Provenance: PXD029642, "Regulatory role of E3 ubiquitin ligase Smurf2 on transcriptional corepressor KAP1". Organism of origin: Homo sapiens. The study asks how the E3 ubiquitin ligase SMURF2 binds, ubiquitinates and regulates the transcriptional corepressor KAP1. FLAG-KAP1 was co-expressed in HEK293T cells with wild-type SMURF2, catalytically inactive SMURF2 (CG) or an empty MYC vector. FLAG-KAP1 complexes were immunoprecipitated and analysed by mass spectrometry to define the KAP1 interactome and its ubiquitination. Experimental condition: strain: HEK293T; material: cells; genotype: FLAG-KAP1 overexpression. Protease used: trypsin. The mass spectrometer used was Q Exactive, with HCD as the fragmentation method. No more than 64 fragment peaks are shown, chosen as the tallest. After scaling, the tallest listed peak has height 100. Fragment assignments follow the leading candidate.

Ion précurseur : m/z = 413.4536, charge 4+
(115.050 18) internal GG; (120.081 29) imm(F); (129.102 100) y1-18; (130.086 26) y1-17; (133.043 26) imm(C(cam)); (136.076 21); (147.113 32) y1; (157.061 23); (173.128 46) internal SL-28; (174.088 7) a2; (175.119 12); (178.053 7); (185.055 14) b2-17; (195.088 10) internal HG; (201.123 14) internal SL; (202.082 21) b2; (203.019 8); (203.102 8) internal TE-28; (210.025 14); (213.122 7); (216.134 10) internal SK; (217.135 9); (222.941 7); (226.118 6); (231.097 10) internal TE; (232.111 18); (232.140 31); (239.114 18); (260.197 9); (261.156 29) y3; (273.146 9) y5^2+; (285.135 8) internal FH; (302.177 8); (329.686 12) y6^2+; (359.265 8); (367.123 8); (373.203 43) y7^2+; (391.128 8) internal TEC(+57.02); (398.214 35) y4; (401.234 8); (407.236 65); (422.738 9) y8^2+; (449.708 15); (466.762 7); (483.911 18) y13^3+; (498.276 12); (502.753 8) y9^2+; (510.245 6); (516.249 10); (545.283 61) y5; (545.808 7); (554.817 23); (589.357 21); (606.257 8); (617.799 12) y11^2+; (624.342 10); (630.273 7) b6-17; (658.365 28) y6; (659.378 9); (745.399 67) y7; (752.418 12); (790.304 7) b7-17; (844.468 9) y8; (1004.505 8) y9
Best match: SNSKTEC(+57.02)VSLFHGGK (confidence 99%)
Modifications: carbamidomethylation on C7 | Monoisotopic mass: 1649.7832 Da | Precursor mass error: +1.3 ppm | Share of listed intensity explained: 64% | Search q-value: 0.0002 | Protein: Zinc finger protein 552 (ZNF552, Q9H707) | Protein positions: 195-209 | Observed mass: 1649.785 Da